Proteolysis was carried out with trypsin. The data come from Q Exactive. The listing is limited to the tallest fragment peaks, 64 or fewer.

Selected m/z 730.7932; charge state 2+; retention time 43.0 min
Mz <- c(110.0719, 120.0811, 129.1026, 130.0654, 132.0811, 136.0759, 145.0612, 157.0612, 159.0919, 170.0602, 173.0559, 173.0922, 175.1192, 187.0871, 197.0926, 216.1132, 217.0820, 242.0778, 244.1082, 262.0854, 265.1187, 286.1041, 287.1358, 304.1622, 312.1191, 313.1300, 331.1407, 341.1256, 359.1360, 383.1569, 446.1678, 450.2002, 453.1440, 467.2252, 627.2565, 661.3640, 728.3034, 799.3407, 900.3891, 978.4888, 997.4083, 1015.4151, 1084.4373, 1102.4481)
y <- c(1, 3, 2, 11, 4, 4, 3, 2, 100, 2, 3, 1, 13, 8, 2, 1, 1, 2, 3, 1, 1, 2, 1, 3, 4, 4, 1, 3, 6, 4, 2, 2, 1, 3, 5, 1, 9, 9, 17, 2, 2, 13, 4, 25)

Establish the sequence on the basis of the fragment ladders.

The precursor m/z of 730.7932 at charge 2+ translates to a neutral mass of 1459.572 Da.

y ladder as read from the C-terminus, with water plus a proton (19.018) as the base:
y1 175.1192: +156.1014 = R
y2 304.1622: +129.0430 = E
y3 467.2252: +163.0630 = Y
y4 627.2565: +160.0313 = C(+57.02)
y5 728.3034: +101.0469 = T
y6 799.3407: +71.0373 = A
y7 900.3891: +101.0484 = T
y8 1015.4151: +115.0260 = D
y9 1102.4481: +87.0330 = S
From: last y ion; to: whole peptide (MH+); difference: 358.13 = an unread stretch

Here is the b series, read from the N-terminus and starting from a proton (1.007):
b2 173.0559: +172.0486 = maybe D + G; order not shown
b3 359.1360: +186.0801 = W
b4 446.1678: +87.0318 = S

The steps fix <172.0486>WSDTATC(+57.02)YER, where a mass stands for residues that they leave open.

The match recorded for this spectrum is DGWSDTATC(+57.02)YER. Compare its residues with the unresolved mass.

The gap of 172.0486 is DG, calculated 172.048.
The peptide's calculated mass is 1459.567 Da.

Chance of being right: 99%
Assignments: 175.12: y1, 304.16: y2, 467.23: y3, 627.26: y4, 728.30: y5, 799.34: y6, 900.39: y7, 1015.42: y8, 1102.45: y9, 173.06: b2, 359.14: b3, 446.17: b4, 287.14: y2-NH3, 450.20: y3-NH3, 997.41: y8-H2O, 1084.44: y9-H2O, 341.13: b3-H2O, 145.06: a2, 331.14: a3, 173.09: TA internal, 216.11: GW-CO internal, 217.08: DT internal, 244.11: GW internal, 262.09: TC(+57.02) internal, 453.14: C(+57.02)YE internal, 136.08: immonium Y, 159.09: immonium W